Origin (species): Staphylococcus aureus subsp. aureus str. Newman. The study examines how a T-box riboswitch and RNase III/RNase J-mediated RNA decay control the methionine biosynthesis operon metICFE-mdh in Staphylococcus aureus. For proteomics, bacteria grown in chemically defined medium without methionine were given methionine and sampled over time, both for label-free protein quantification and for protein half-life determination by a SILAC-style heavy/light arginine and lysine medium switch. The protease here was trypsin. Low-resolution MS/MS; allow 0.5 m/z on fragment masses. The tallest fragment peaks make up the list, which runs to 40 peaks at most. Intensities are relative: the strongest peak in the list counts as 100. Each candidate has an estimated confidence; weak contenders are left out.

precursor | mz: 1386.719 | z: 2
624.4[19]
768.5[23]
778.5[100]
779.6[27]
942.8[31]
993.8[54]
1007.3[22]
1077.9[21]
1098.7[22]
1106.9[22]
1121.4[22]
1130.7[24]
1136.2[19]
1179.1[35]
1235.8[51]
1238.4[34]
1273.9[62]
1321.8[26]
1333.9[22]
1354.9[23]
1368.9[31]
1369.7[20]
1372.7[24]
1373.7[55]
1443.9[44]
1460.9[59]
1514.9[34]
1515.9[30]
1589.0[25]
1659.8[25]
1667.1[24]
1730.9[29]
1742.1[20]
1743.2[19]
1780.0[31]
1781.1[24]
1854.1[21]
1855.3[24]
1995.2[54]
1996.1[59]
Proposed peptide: LIATDMDGTLLNAAHEISQPNIDAIK[Label:13C(6)15N(2)], probability 90%
Modifications: a heavy SILAC label on K26
Formula: C113[13C]6H198N30[15N]2O41S
Calculated monoisotopic mass: 2771.4255 Da
Matched intensity: 59%
From protein: Hydrolase, haloacid dehalogenase-like protein (NWMN_0521, A0A0H3KEM4)
Location: 4-29
Protein's organism: Staphylococcus aureus
Annotated peaks: 778.5 (y7); 779.6 (y7 13C); 993.8 (y9); 1007.3 (y19^2); 1106.9 (y10); 1121.4 (y21-H2O^2); 1235.8 (y11); 1238.4 (y23^2); 1273.9 (y24^2); 1354.9 (y12-H2O); 1372.7 (y12); 1443.9 (y13); 1514.9 (y14); 1515.9 (y14 13C); 1667.1 (b16); 1742.1 (y16); 1743.2 (y16 13C); 1780.0 (b17); 1781.1 (b17 13C); 1995.2 (b19); 1996.1 (b19 13C)